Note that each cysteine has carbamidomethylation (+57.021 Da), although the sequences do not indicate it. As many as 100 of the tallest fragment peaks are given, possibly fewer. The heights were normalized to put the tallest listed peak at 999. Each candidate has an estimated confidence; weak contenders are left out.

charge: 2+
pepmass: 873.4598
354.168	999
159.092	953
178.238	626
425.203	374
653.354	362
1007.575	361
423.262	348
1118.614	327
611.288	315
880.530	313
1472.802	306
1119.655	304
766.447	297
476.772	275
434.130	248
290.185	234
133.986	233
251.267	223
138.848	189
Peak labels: imm W (159.09), b3 (354.17), y3 (423.26), b4 (425.20), b5 (611.29), y5 (653.35), y6 (766.45), y8 (1007.58), y9-NH3 (1118.61)
Proposed peptide: (-17.03)-QLEAWQQLITEYLK
Assignment confidence: firm
Mods: cyclisation to pyroglutamate on the N-terminus | Molecular formula: C82H124N18O24 | Calculated mass: 1744.9036 Da | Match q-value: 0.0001 | Order taken from the database: Q1-E3, Q7-L8, T10-E11, Y12-K14

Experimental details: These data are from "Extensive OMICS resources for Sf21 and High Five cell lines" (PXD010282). The study's record names Spodoptera frugiperda and Trichoplusia ni. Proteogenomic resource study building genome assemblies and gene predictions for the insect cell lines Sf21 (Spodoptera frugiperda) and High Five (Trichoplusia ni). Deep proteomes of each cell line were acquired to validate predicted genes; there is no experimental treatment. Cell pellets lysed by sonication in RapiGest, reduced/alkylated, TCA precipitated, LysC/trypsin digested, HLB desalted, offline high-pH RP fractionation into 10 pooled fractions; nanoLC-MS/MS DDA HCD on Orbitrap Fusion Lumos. Sample details: strain: High Five; material: cells; extract: tryptic peptides, high pH reversed-phase prefractionated; method: MaxQuant Andromeda peak list, HCD FTMS. Digestion was done with trypsin. Note that fragments of known charge are reported as if singly charged.